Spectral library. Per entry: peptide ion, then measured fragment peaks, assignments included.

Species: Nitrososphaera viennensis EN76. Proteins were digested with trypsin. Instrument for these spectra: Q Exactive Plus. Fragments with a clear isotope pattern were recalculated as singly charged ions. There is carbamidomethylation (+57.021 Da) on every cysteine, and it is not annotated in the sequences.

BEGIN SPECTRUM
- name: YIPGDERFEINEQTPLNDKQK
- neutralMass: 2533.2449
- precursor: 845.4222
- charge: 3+
m/e          Abundance    ion
--------------------------------------
183.15       13
249.16       825          a2
258.14       13           y2-17
270.11       35           int. PGD
275.17       24           y2
277.15       135          b2
283.14       53
311.14       73
358.17       12           int. NDK
372.15       14           int. NEQ
403.27       91           y3
416.19       10
440.22       19           int. PLND
472.73       18
518.29       18           y4
568.31       31           int. PLNDK
625.35       86
632.34       36           y5
644.31       14
686.83       17
708.83       20
745.42       34           y6
747.70       16
831.37       57
842.47       608          y7
943.52       100          y8
944.47       74
996.01       24
1057.51      16
1058.49      52
1071.58      16           y9
1107.52      12           b9
1187.54      124
1200.63      21           y10
1204.56      16
1249.69      54
1315.59      120
1315.61      52
1398.62      24
1398.64      26
1416.64      103
1712.15      12
1855.85      50
1989.00      43           y16
2240.09      180          y19-18
2258.11      999          y19
END SPECTRUM
Estimated confidence: 99%

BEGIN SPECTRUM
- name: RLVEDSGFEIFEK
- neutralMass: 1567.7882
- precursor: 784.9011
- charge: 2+
m/e          Abundance    ion
--------------------------------------
120.08       384          imm F
127.19       23
129.10       235          y1-18
130.09       64           y1-17
136.08       24
147.11       215          y1
159.09       31
175.12       30
200.14       136
223.70       36
258.14       50           y2-18
276.16       64           y2
377.17       27
414.21       24
423.22       201          y3
572.59       27
613.34       47           b5
674.86       25
736.35       54
757.39       31           b7
776.39       29           prec-17^2+
879.60       31
1033.50      415          b9
1146.57      260          b10
1260.68      31
1265.65      37
1293.68      56
1422.70      63           b12
1568.80      999          prec
END SPECTRUM
Estimated confidence: 99%

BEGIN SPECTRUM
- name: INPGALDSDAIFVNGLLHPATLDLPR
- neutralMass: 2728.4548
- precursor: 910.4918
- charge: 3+
m/e          Abundance    ion
--------------------------------------
198.12       14
200.14       34           a2
211.11       25           b2-17
223.13       27
226.12       421          int. PGA
228.13       195          b2
255.14       17           y2-17
269.12       26           int. NPG
272.17       69           y2
274.10       29           int. SDA
311.21       102
339.20       104          int. PGAL
340.16       20           int. NPGA
365.18       73           b4-17
385.26       369          y3
389.13       62           int. DSDA
436.22       103          b5-17
453.25       71           b5
454.23       285          int. PGALD
501.28       21           y9-18^2+
502.21       53
597.28       13
629.31       22
656.29       45
714.42       14           y6
727.32       73
758.43       20           y14^2+
785.45       16           y7
810.92       23
832.97       19
834.78       129          y24^3+
835.11       123
840.41       98
882.50       999          y8
924.02       21           y17^2+
924.55       17
981.54       15           y18^2+
987.48       24
988.49       24
1019.56      408          y9
1026.06      21
1074.06      29           y20-17^2+
1082.57      77           y20^2+
1086.55      22
1132.65      172          y10
1167.60      15
1175.15      17
1203.67      37
1258.63      21
1302.75      98           y12
1416.80      151          y13
1417.79      75
1483.78      15
1515.86      55           y14
1523.76      17
1620.86      26
1662.93      246          y15
1776.00      112          y16
2049.13      213          y19
2164.14      140          y20
2277.22      159          y21
2502.34      225          y24
2659.87      14
2758.26      13
END SPECTRUM
Estimated confidence: 99%

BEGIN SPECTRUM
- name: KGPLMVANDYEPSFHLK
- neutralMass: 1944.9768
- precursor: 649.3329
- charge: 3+
m/e          Abundance    ion
--------------------------------------
136.08       700          imm Y
147.11       54           y1
169.13       20
185.09       11           int. PS
186.09       13           int. AN
223.16       18           int. HL-28
230.08       23           int. ND
251.10       54           int. DY-28
251.15       51           int. HL
260.20       13           y2
279.10       12           int. DY
284.09       13
285.13       11           int. FH
293.11       46           int. YE
301.11       50           int. AND
323.21       12
396.26       59           b4
397.26       92           y3
399.21       17           int. GPLM
400.18       12
420.22       47           y7-18^2+
441.22       53
469.22       116          int. PSFH
485.25       14           int. SFHL
498.27       14
527.30       100          b5
544.32       24           y4
554.31       36
580.25       25
582.30       122          int. PSFHL
600.31       16
626.37       167          b6
631.36       97           y5
697.41       125          b7
710.40       17           y6-18
728.41       999          y6
811.45       45           b8
839.44       112          y7-18
857.45       82           y7
887.57       17
909.45       13           y16^2+
926.48       608          b9
1020.50      15
1083.68      25
1089.55      109          b10
1218.58      23           b11
1233.67      70
END SPECTRUM
Estimated confidence: 99%